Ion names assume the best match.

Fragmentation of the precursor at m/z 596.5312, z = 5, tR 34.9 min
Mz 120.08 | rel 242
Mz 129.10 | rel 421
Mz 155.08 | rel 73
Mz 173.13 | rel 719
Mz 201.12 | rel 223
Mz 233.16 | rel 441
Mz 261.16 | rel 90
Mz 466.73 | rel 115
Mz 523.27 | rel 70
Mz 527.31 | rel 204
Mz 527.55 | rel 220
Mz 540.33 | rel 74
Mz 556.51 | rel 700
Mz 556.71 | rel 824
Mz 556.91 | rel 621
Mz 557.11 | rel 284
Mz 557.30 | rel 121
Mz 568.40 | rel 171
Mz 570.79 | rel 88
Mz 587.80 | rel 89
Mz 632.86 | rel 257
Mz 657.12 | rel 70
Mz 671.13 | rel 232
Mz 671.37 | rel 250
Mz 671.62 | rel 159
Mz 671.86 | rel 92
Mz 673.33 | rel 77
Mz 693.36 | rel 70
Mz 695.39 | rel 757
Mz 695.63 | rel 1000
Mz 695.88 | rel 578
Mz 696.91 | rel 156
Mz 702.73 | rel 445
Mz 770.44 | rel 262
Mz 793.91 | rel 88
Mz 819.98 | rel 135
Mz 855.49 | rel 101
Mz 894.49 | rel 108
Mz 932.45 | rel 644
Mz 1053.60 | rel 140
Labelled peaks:
mz,ion
556.71,y_27^5 13C
173.13,a_2
556.51,y_27^5
556.91,y_27^5 13C2
702.73,y_20+++
557.11,y_27^5 13C3
770.44,y_14++
632.86,y_12++
120.08,imm F
201.12,b_2
696.91,y_13++
1053.60,y_20++
819.98,y_15++
894.49,y_26+++
855.49,y_16++
793.91,b_16++
Peptide: SLPGCSSLKPGELAVFKANLERLPAPAGR
Probability correct: 0.90
Molecular formula: C132H220N38O38S
Calculated mass: 2977.6171 Da
Intensity explained: 46%
Backbone bonds with an ion: 8 of 28
Organism: Akkermansia muciniphila
Precursor neutral mass: 2977.620 Da

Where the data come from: The origin of the sample is Akkermansia muciniphila ATCC BAA-835. Sample conditions: strain: MucT (ATCC BAA-835); material: cells; medium: basal medium; treatment: vehicle control; time: 21 h. enzyme=trypsin. Spectra from Orbitrap Exploris 480, fragmentation method HCD.